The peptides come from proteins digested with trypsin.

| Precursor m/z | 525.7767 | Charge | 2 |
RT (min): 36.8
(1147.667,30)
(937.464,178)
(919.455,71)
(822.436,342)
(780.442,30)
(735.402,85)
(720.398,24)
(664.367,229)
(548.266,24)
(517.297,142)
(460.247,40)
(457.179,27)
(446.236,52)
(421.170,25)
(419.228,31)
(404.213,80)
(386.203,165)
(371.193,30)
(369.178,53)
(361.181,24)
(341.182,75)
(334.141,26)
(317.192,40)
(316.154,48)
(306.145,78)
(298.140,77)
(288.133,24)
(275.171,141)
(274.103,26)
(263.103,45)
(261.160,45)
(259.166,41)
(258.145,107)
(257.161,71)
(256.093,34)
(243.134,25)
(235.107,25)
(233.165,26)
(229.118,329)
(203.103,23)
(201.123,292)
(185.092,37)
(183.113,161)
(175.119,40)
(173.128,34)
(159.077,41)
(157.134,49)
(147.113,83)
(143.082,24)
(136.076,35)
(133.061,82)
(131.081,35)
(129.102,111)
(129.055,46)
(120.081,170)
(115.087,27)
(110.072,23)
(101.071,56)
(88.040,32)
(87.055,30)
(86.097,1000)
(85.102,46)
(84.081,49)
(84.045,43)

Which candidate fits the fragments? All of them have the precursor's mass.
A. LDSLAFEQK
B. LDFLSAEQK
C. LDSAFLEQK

Choose C, LDSAFLEQK. Matching b and y ions: 8 for A, 6 for B and 10 for C.

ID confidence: confident
Fragment matches:
86.10 immonium L/I
822.44 y7
229.12 b2
201.12 a2
664.37 y5
937.46 y8
120.08 immonium F
386.20 y3-H2O
517.30 y4
275.17 y2
129.10 y1-H2O
258.15 y2-NH3
735.40 y6
147.11 y1
404.21 y3
306.15 SAF internal
298.14 b3-H2O
919.46 y8-H2O
257.16 y2-H2O
101.07 immonium Q
369.18 b4-H2O
84.08 immonium K-NH3
316.15 b3
261.16 FL internal
84.05 immonium E-H2O
159.08 SA internal
131.08 SA-CO internal
256.09 DSA-H2O internal
88.04 immonium D
419.23 SAFL internal
371.19 LEQ internal
233.17 FL-CO internal
274.10 DSA internal
243.13 LE internal
421.17 DSAF internal
288.13 SAF-H2O internal